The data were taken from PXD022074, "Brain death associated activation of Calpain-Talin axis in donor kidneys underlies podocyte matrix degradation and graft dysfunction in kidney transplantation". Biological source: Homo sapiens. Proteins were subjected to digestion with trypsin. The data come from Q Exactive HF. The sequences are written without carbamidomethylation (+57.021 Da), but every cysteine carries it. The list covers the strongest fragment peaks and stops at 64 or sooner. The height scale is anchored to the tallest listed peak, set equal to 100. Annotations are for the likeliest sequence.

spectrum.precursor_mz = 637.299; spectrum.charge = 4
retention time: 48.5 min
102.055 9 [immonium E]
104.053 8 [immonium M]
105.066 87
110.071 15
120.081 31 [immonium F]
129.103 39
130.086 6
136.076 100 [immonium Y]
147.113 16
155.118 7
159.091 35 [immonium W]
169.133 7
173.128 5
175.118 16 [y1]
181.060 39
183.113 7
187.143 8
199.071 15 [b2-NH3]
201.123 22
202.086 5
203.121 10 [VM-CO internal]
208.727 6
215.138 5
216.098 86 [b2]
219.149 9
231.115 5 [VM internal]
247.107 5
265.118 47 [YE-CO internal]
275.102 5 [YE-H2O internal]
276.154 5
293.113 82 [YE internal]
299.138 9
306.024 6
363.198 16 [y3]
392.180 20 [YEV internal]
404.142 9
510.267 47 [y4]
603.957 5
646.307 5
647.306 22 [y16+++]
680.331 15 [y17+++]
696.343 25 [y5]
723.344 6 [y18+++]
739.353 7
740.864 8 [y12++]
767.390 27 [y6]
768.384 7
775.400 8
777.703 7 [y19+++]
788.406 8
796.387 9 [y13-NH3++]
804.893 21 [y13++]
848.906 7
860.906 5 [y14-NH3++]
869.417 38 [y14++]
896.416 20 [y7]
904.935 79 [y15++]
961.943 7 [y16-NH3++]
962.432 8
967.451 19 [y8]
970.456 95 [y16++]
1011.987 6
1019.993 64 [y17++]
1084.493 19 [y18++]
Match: SQYEVMAEQNRKDAEAWFTSR (99%)
Modifications: none
Calculated mass: 2545.1656 Da
Intensity explained: 73%
Protein match: Keratin, type I cytoskeletal 19 (KRT19, P08727)
Residues whose order the peaks leave open: S1-Q2, N10-D13, T19-S20